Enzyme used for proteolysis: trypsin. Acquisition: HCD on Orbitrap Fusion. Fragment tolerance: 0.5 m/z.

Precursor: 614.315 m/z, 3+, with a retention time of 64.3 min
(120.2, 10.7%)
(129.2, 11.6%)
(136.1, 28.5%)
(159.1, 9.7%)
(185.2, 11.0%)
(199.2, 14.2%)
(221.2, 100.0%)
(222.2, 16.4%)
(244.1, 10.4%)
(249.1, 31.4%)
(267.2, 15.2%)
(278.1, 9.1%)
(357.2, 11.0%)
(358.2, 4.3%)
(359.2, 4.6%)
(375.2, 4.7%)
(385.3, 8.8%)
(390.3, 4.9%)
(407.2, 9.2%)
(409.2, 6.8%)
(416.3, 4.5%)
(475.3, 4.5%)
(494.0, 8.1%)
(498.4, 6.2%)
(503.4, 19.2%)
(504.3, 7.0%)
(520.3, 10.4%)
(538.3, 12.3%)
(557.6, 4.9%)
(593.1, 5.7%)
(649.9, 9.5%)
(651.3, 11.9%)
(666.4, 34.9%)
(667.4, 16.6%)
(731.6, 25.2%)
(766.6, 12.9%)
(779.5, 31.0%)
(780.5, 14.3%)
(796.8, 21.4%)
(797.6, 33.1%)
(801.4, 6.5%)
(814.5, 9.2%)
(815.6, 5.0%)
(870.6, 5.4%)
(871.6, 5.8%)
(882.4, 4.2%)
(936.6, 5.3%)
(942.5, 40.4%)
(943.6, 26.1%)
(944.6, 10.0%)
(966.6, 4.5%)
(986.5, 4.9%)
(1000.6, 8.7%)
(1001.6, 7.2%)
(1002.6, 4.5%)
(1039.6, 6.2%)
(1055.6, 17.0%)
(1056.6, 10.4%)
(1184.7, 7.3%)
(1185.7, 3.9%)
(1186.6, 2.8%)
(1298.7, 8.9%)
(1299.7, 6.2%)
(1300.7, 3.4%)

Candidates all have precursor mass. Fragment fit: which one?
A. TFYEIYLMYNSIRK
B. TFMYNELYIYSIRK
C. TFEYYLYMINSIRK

Answer: B (TFMYNELYIYSIRK).

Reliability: 99%
Annotation:
416.3 y3
503.4 y4
666.4 y5
779.5 y6
390.3 y6^2
942.5 y7
1055.6 y8
1184.7 y9
593.1 y9^2
1298.7 y10
649.9 y10^2
731.6 y11^2
796.8 y12^2
870.6 y13^2
249.1 b2
129.2 y1-H2O
882.4 b7-NH3
221.2 a2
120.2 immonium F
136.1 immonium Y
504.3 y4+i
667.4 y5+i
780.5 y6+i
943.6 y7+i
1056.6 y8+i
1185.7 y9+i
1299.7 y10+i